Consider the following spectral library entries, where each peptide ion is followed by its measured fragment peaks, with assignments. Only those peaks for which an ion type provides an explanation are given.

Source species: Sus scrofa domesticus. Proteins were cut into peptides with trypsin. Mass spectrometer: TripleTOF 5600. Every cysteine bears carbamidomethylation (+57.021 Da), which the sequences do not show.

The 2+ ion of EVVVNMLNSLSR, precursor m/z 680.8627
add_peak(201.122, 17) (a2)
add_peak(211.105, 5) (b2-H2O)
add_peak(229.116, 24) (b2)
add_peak(245.127, 11) (y2-NH3)
add_peak(262.147, 6) (y2)
add_peak(310.174, 9) (b3-H2O)
add_peak(313.188, 7) (internal-VVN)
add_peak(328.187, 17) (b3)
add_peak(359.174, 2) (internal-NML)
add_peak(409.246, 6) (b4-H2O)
add_peak(462.272, 4) (y4)
add_peak(523.282, 2) (b5-H2O)
add_peak(541.293, 2) (b5)
add_peak(559.288, 5) (y5-NH3)
add_peak(566.812, 3) (y10 2+)
add_peak(576.307, 22) (y5)
add_peak(654.328, 5) (b6-H2O)
add_peak(689.390, 36) (y6)
add_peak(803.398, 3) (y7-NH3)
add_peak(820.437, 29) (y7)
add_peak(917.452, 9) (y8-NH3)
add_peak(934.478, 100) (y8)
add_peak(1016.518, 7) (y9-NH3)
add_peak(1033.547, 58) (y9)
add_peak(1115.589, 3) (y10-NH3)
add_peak(1132.615, 39) (y10)
Confidence: fairly confident

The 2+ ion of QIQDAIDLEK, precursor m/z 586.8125
add_peak(129.102, 18) (y1-H2O)
add_peak(147.115, 11) (y1)
add_peak(214.157, 33) (a2)
add_peak(242.147, 22) (b2)
add_peak(258.143, 11) (y2-H2O)
add_peak(352.200, 15) (b3-H2O)
add_peak(353.182, 26) (b3-NH3)
add_peak(389.247, 11) (y3)
add_peak(457.239, 23) (y8-H2O 2+)
add_peak(466.238, 11) (y8 2+)
add_peak(467.227, 15) (b4-H2O)
add_peak(504.262, 33) (y4)
add_peak(539.247, 18) (b5-NH3)
add_peak(577.809, 100) (precursor-H2O 2+)
add_peak(617.356, 44) (y5)
add_peak(688.375, 29) (y6)
add_peak(784.380, 7) (b7)
add_peak(785.393, 15) (y7-H2O)
add_peak(803.409, 73) (y7)
add_peak(914.453, 59) (y8-NH3)
add_peak(931.481, 52) (y8)
add_peak(1008.487, 7) (b9-H2O)
add_peak(1044.556, 11) (y9)
Confidence: confident

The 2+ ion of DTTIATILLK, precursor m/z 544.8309
add_peak(147.111, 5) (y1)
add_peak(189.086, 7) (a2)
add_peak(199.071, 5) (b2-H2O)
add_peak(217.081, 4) (b2)
add_peak(300.119, 20) (b3-H2O)
add_peak(318.131, 6) (b3)
add_peak(373.284, 7) (y3)
add_peak(431.215, 7) (b4)
add_peak(436.795, 6) (y8 2+)
add_peak(484.244, 5) (b5-H2O)
add_peak(535.825, 8) (precursor-H2O 2+)
add_peak(585.294, 5) (b6-H2O)
add_peak(587.415, 18) (y5)
add_peak(658.452, 100) (y6)
add_peak(698.378, 4) (b7-H2O)
add_peak(716.378, 3) (b7)
add_peak(771.531, 34) (y7)
add_peak(854.568, 4) (y8-H2O)
add_peak(872.581, 46) (y8)
Confidence: confident

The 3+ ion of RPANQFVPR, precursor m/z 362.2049
add_peak(175.118, 14) (y1)
add_peak(220.123, 7) (b4 2+)
add_peak(254.160, 22) (b2)
add_peak(255.145, 11) (y2-NH3)
add_peak(272.170, 77) (y2)
add_peak(284.156, 32) (b5 2+)
add_peak(325.198, 32) (b3)
add_peak(371.244, 91) (y3)
add_peak(439.245, 47) (b4)
add_peak(518.308, 100) (y4)
add_peak(539.307, 11) (a5)
add_peak(550.270, 18) (b5-NH3)
add_peak(567.297, 81) (b5)
add_peak(629.344, 11) (y5-NH3)
add_peak(646.366, 11) (y5)
add_peak(697.343, 18) (b6-NH3)
add_peak(714.376, 29) (b6)
Confidence: confident